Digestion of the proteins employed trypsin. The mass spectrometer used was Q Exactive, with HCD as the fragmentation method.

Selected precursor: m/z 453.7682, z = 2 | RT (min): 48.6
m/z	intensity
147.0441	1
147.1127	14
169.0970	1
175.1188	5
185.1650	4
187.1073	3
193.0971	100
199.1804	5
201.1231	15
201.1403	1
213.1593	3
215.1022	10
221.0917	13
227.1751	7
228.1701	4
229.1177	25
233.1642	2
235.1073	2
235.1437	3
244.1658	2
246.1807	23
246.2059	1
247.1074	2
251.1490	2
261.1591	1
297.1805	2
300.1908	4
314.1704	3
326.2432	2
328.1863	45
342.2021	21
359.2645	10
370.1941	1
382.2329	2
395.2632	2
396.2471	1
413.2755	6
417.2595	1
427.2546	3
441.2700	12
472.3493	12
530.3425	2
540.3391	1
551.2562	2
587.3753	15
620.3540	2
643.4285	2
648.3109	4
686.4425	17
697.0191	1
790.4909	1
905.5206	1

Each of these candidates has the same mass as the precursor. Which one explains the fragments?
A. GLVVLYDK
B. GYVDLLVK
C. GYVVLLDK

B

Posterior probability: 99%
Fragment annotation: 147.11 y1+, 185.17 int LV-CO, 187.11 int VD-CO, 193.10 a2+, 199.18 int LL-CO, 201.12 int DL-CO, 213.16 int LV, 215.10 int VD, 221.09 b2+, 227.18 int LL, 228.17 y2-H2O+, 229.12 int DL, 246.18 y2+, 326.24 int LLV, 328.19 int VDL, 342.20 int DLL, 359.26 y3+, 441.27 int VDLL, 472.35 y4+, 587.38 y5+, 686.44 y6+